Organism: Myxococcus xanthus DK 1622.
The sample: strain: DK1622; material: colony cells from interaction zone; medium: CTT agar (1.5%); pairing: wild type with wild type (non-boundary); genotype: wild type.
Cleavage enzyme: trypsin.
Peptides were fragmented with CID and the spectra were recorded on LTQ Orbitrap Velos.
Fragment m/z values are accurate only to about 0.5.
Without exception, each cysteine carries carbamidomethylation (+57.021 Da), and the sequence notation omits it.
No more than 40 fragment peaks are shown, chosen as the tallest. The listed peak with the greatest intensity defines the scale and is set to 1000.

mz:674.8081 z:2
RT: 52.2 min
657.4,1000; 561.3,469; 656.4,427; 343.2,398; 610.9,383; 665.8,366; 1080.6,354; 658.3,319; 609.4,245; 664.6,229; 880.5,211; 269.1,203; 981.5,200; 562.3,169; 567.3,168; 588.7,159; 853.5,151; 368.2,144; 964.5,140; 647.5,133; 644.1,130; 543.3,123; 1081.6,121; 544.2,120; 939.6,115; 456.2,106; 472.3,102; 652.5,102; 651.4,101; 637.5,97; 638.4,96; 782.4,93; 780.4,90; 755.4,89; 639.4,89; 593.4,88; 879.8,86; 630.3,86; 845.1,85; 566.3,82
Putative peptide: MHVQAMNDFQK (confident)
Formula: C57H89N17O17S2 | Calculated monoisotopic mass: 1347.6064 Da | Intensity explained: 29% | Bond coverage: 6 of 10 | Protein match: Urocanate hydratase (hutU, Q1D4A7) | Residues: 299-309 | Precursor neutral mass: 1347.602 Da | Peptide ends: one end was not made by the enzyme
Ion assignments:
y5 651.4
y6 782.4
y7 853.5
y8 981.5
y9 1080.6
y10++ 609.4
b2 269.1
b3 368.2
b5 567.3
y8-NH3 964.5
precursor-H2O++ 665.8
y9 isotope 1081.6